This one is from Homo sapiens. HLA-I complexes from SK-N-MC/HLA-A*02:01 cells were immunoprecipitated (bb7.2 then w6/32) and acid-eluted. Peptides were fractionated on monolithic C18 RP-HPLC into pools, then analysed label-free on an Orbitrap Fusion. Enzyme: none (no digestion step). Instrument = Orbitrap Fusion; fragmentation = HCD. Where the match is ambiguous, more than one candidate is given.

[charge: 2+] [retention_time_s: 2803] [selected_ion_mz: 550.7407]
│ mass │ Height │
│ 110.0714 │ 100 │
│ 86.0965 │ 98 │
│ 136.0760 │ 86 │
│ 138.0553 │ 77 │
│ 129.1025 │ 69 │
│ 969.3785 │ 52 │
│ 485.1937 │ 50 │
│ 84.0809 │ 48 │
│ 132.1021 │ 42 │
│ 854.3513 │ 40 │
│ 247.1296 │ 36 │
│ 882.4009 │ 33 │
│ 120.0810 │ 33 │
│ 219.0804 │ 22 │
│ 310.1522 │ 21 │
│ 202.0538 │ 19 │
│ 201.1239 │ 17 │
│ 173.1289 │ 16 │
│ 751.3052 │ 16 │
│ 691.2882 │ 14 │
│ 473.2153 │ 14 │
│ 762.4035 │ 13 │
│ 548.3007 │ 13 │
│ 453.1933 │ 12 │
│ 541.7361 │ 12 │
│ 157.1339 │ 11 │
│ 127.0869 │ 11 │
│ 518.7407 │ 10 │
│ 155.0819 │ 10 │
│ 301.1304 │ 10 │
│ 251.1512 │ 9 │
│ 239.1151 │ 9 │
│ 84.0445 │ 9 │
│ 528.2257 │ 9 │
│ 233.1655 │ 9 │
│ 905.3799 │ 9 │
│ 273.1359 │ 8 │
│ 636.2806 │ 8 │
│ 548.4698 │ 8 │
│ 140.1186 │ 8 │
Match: AM(ox)ATHYYDL (confidence 99%)
Modifications: oxidation on M2
Calculated monoisotopic mass: 1099.4644 Da
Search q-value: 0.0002
Protein match: F-box/WD repeat-containing protein 8 (FBXW8, Q8N3Y1)
Protein positions: 581-589
Residues whose order the peaks leave open: A1-M2, A3-H5
Fragment ions: {"y1": 132.1021, "y2": 247.1296, "y7": 882.4009, "b2": 219.0804, "b5": 528.2257, "b6": 691.2882, "b7": 854.3513, "b8": 969.3785, "b8²⁺": 485.1937, "b2-CH4SO": 155.0819, "b8-CH4SO": 905.3799, "parent-CH4SO²⁺": 518.7407, "parent-H2O²⁺": 541.7361, "internal-TH": 239.1151, "internal-HY-CO": 273.1359, "internal-HY": 301.1304, "internal-ATH": 310.1522, "internal-ATHY": 473.2153, "imm. L/I": 86.0965, "imm. H": 110.0714, "imm. Y": 136.0760}